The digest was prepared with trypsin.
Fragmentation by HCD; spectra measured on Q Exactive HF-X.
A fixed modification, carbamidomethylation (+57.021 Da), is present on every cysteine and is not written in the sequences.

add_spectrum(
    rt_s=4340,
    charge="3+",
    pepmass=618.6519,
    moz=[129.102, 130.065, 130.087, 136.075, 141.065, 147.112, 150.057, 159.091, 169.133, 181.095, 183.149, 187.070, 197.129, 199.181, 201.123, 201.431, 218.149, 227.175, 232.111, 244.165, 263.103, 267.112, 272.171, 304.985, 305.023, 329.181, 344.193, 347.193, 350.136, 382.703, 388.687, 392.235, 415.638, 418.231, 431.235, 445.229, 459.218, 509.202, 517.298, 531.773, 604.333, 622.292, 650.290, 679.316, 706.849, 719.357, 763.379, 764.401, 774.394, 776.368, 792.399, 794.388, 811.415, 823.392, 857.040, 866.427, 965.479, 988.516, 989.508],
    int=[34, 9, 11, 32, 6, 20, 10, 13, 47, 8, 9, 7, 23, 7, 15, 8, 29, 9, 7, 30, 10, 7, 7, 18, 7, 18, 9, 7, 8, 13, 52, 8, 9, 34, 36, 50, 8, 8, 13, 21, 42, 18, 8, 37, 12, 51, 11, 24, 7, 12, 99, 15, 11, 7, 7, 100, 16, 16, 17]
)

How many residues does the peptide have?
The peptide is 18 residues long.

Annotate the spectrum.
[(129.10, "y1-H2O"), (130.09, "y1-NH3"), (147.11, "y1"), (169.13, "int PV-CO"), (197.13, "int PV"), (201.12, "y2-NH3"), (218.15, "y2"), (263.10, "int FD"), (329.18, "y3-H2O"), (347.19, "y3"), (350.14, "int FDS"), (418.23, "y4"), (445.23, "b9++"), (509.20, "b5"), (517.30, "y5"), (531.77, "y10++"), (604.33, "y6"), (622.29, "b6"), (679.32, "b7"), (719.36, "y7"), (764.40, "a8"), (774.39, "b8-H2O"), (792.40, "b8"), (866.43, "y8"), (965.48, "y9"), (988.52, "b10")]

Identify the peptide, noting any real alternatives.
GGQEHLGLPVFDSVAEAK
Certainty: confident

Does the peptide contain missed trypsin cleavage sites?
The peptide contains none.

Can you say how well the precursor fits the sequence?
Using the theoretical m/z of 618.6513, one obtains an error of +1.0 ppm.

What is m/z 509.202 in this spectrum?
m/z 509.202 represents b5, namely the first 5 residues (GGQEH), charge 1+.